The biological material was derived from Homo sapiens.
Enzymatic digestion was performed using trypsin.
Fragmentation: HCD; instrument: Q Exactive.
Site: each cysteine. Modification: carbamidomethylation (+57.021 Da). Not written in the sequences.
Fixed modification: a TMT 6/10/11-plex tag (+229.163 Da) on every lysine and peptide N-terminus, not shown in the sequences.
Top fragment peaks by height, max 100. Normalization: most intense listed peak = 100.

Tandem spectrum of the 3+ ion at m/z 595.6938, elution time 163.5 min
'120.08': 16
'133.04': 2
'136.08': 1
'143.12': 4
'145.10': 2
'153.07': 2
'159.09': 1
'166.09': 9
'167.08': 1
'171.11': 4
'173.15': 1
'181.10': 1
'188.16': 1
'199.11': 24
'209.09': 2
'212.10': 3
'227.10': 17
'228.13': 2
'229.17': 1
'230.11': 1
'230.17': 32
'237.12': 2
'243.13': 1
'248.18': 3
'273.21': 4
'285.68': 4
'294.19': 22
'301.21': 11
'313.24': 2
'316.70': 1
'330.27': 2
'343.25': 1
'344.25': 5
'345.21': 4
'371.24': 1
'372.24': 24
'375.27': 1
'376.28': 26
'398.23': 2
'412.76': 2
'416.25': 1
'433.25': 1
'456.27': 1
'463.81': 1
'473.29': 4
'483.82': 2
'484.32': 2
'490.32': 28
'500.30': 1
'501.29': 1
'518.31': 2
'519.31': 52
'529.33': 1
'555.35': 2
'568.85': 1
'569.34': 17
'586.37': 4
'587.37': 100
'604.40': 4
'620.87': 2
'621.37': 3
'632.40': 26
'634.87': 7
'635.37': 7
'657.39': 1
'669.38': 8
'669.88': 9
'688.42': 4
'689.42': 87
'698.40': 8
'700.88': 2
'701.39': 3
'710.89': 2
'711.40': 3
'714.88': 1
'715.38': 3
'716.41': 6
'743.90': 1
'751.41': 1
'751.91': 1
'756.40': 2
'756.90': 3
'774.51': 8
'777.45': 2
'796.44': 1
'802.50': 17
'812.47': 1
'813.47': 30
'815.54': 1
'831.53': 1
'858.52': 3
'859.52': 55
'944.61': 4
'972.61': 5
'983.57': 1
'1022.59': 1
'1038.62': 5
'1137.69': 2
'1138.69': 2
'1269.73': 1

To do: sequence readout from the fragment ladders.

The precursor m/z of 595.6938 at charge 3+ translates to a neutral mass of 1784.060 Da.

y series, read from the C-terminus, beginning at water plus a proton (19.018):
y1 376.28: +357.26 = K(+229.16)
y2 490.32: +114.04 = N
y3 587.37: +97.05 = P
y4 716.41: +129.04 = E
y5 813.47: +97.06 = P
y7 983.57: +170.10 = a gap (could be A + V, or G + L/I, in either order)
Delta mass, final y ion to intact peptide (MH+): 801.50 = a gap, not read here

Start at 1.007 (a proton) and follow the b series from the N-terminus:
b1 301.21: +300.20 = A with the terminal +229.16
b2 372.24: +71.03 = A
b3 519.31: +147.07 = F
b4 632.40: +113.09 = L/I
b5 689.42: +57.02 = G
b6 802.50: +113.08 = L/I
b7 859.52: +57.02 = G
b8 972.61: +113.09 = L/I

Sequence matched: AAFIGIGLPEPNK (theoretical mass 1784.060 Da). These steps cannot tell L from I.

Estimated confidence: very strong
Fragment ions: 120.08 -> immonium F; 143.12 -> int(IG-CO); 171.11 -> int(IG); 199.11 -> int(PE-CO); 209.09 -> int(PE-H2O); 212.10 -> int(PN); 227.10 -> int(PE); 228.13 -> int(GIG); 230.17 -> whole tag; 273.21 -> a1; 285.68 -> y3-NH3 2+; 294.19 -> y3 2+; 301.21 -> b1; 344.25 -> a2; 372.24 -> b2; 376.28 -> y1; 398.23 -> y5-H2O 2+; 473.29 -> y2-NH3; 490.32 -> y2; 519.31 -> b3; 587.37 -> y3; 604.40 -> a4; 632.40 -> b4; 689.42 -> b5; 698.40 -> y4-H2O; 716.41 -> y4; 774.51 -> a6; 796.44 -> y5-NH3; 802.50 -> b6; 813.47 -> y5; 831.53 -> a7; 859.52 -> b7; 944.61 -> a8; 972.61 -> b8; 983.57 -> y7